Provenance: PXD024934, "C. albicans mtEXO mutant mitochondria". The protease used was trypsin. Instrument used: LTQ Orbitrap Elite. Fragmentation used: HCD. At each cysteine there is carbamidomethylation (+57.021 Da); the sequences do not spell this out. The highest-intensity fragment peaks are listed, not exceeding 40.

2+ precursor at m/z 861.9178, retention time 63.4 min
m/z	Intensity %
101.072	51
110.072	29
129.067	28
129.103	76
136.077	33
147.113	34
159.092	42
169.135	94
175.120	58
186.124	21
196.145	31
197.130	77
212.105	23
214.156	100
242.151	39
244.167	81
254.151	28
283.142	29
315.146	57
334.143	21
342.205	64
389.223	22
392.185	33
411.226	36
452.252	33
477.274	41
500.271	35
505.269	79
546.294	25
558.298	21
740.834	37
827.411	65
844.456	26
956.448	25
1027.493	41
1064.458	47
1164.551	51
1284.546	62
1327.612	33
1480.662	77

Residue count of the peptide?
A total of 15 residues.

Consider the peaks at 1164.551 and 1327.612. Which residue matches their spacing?
With a residue mass of 163.063, tyrosine (Y) matches the gap of 163.061.

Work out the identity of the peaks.
| m/z | ion |
|---|---|
| 175.120 | y1 |
| 827.411 | y7 |
| 956.448 | y8 |
| 1027.493 | y9 |
| 1164.551 | y10 |
| 1327.612 | y11 |
| 283.142 | b3 |
| 101.072 | Q immonium |
| 110.072 | H immonium |
| 136.077 | Y immonium |

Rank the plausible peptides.
GPQLYHAEPSGTFYR - very high, 99%
Looks chimeric with: QIPVGYSSNDDEEIR [z=2] - b2 242.151, y4 546.294, y9 1064.458, y11 1284.546, y13 1480.662